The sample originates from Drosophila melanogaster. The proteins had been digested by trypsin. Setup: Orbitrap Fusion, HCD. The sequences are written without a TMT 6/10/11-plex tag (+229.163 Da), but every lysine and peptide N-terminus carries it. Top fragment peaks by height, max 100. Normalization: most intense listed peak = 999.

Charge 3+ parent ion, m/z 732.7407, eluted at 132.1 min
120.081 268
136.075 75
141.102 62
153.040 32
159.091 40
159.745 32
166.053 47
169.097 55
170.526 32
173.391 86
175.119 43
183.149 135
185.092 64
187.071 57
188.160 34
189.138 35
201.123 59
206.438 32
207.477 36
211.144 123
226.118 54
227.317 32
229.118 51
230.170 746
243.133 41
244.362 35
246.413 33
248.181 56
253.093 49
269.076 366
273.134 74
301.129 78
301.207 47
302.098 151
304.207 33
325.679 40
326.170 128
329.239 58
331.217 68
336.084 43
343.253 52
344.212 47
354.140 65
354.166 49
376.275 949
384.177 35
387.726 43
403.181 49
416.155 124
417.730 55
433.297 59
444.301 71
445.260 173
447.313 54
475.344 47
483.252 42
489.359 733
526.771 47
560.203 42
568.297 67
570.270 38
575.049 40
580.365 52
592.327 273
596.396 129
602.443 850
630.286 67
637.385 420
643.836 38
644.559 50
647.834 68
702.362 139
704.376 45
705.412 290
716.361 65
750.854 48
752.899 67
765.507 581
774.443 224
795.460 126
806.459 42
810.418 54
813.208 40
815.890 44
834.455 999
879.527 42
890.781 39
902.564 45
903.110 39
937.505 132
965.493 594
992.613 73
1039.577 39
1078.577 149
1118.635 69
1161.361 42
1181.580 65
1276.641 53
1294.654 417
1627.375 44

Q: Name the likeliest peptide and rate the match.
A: {"NTFLEMITDHYIIK": "very high, 99%"}

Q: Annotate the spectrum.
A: imm. F (120.081) | imm. Y (136.075) | cleaved tag (230.170) | internal LE (243.133) | internal DH (253.093) | internal HY-28 (273.134) | internal HY (301.129) | b1 (344.212) | internal TDH (354.140) | y1 (376.275) | internal DHY (416.155) | b2 (445.260) | y2 (489.359) | b3 (592.327) | y3 (602.443) | b4 (705.412) | b10(2+) (716.361) | y4 (765.507) | a5 (806.459) | b5 (834.455) | y5 (902.564) | a6 (937.505) | b6 (965.493) | b7 (1078.577) | y7 (1118.635) | b9-18 (1276.641) | b9 (1294.654)

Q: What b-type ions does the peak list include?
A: b1, b2, b3, b4, b5, b6, b7, b9 and b10.

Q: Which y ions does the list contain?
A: y1, y2, y3, y4, y5 and y7.

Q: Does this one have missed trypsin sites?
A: None present.

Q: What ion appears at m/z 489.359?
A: m/z 489.359, ion y2, the last 2 residues (IK), charge 1+.